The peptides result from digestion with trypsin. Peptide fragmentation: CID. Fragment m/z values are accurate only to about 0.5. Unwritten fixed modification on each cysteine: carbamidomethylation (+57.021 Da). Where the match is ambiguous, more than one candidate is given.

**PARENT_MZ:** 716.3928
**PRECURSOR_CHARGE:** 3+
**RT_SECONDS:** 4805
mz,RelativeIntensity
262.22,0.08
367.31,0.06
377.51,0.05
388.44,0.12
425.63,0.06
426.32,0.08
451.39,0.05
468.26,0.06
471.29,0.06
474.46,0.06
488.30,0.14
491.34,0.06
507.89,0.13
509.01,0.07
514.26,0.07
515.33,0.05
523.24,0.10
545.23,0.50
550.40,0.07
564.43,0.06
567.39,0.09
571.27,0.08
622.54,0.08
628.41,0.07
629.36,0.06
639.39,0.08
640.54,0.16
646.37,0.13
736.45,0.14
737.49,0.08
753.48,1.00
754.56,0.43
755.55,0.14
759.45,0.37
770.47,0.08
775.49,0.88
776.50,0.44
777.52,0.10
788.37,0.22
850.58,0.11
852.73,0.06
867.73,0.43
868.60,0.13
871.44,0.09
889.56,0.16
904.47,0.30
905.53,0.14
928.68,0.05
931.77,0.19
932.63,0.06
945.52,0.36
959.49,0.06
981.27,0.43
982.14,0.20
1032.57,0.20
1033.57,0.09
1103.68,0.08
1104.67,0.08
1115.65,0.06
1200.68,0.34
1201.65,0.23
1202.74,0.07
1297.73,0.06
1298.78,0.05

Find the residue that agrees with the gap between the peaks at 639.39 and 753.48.
Taking the difference yields 114.09, in agreement with asparagine (N), residue mass 114.04.

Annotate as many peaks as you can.
| m/z | ion |
|---|---|
| 388.44 | y6++ |
| 474.46 | b9++ |
| 523.24 | b10++ |
| 564.43 | y4 |
| 622.54 | b12++ |
| 639.39 | b6 |
| 640.54 | y11-H2O++ |
| 736.45 | b7-NH3 |
| 737.49 | b7-NH3 isotope |
| 753.48 | b7 |
| 754.56 | b7 isotope |
| 775.49 | y6 |
| 776.50 | y6 isotope |
| 850.58 | b8 |
| 867.73 | y15++ |
| 904.47 | y7 |
| 905.53 | y7 isotope |
| 931.77 | y16++ |
| 981.27 | y17++ |
| 1032.57 | y8 |
| 1033.57 | y8 isotope |
| 1103.68 | y9 |
| 1115.65 | b11 |
| 1200.68 | y10 |
| 1201.65 | y10 isotope |
| 1297.73 | y11 |
| 1298.78 | y11 isotope |

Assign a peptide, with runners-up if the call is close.
SVVKPQNPPPAQEPNYLLR [0.99]

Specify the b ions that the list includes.
b6, b7, b8, b9, b10, b11 and b12.

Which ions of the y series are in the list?
y4, y6, y7, y8, y9, y10, y11, y15, y16 and y17.